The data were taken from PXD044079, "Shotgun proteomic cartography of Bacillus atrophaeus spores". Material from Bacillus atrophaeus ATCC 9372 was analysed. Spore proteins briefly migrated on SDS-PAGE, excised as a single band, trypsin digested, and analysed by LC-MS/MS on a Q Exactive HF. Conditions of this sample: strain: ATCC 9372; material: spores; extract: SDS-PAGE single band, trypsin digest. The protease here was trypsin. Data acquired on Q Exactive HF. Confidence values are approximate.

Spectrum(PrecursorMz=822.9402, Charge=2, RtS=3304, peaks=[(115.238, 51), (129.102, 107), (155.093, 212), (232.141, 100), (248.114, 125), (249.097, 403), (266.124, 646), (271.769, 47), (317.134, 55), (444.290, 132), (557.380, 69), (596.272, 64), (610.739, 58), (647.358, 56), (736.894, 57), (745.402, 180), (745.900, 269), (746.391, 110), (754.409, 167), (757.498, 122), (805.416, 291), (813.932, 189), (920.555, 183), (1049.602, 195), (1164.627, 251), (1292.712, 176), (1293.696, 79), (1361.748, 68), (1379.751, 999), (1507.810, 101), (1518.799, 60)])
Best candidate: HQSKDEYTVIVIGR
Confidence: firm
Modified residues: none
Molecular formula: C72H117N21O23
Error: +1.7 ppm
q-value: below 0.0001
Protein match: ATP synthase gamma chain (atpG, A0ABN3ZGM3)
Protein positions: 107-120
Measured neutral mass: 1643.866 Da
Annotated peaks:
  1379.751 y12
  266.124 b2
  249.097 b2-17
  745.900 y13-17^2
  1164.627 y10
  1049.602 y9
  813.932 parent-18^2
  920.555 y8
  745.402 y13-18^2
  1292.712 y11
  754.409 y13^2
  444.290 y4
  248.114 b2-18
  757.498 y7
  1507.810 y13
  232.141 y2
  557.380 y5
  1361.748 y12-18
  596.272 b5